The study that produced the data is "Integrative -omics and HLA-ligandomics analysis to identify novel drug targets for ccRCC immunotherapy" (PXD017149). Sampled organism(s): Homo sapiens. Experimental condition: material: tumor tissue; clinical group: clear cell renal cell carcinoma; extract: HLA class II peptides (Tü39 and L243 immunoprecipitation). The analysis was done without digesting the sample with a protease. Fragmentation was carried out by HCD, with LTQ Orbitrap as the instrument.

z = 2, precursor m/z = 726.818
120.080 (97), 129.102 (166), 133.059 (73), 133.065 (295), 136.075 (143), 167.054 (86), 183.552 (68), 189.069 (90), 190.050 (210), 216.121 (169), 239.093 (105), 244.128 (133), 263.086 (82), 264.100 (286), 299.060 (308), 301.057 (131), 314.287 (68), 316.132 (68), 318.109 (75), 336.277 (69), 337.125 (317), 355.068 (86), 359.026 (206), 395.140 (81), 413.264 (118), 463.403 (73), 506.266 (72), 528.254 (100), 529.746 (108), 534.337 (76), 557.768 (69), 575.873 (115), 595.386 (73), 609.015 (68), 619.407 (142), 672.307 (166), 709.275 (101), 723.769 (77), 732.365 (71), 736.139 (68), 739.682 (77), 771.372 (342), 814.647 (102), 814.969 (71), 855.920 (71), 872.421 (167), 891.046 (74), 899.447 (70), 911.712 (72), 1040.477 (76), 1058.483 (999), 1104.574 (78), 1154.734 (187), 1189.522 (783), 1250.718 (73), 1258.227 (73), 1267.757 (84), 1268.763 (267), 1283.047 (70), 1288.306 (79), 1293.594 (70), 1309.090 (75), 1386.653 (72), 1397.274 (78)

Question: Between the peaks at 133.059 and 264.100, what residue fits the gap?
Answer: Gap 131.041: methionine (M), residue mass 131.040.

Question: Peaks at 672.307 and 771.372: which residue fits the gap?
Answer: Delta = 99.065; match: valine (V) (residue mass 99.068).

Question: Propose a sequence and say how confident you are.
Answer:
1. SGVYQHVTGEMMGG - 0.99

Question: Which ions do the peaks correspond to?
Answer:
1058.483: b10
1189.522: b11
771.372: b7
264.100: y3
872.421: b8
672.307: b6
136.075: imm. Y
244.128: b3
529.746: b10^2+
528.254: int. VYQH
395.140: y4
1040.477: b10-18
318.109: int. GEM
133.059: y2

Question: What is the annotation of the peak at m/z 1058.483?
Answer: The ion b10 accounts for m/z 1058.483: the first 10 residues (SGVYQHVTGE), charge 1+.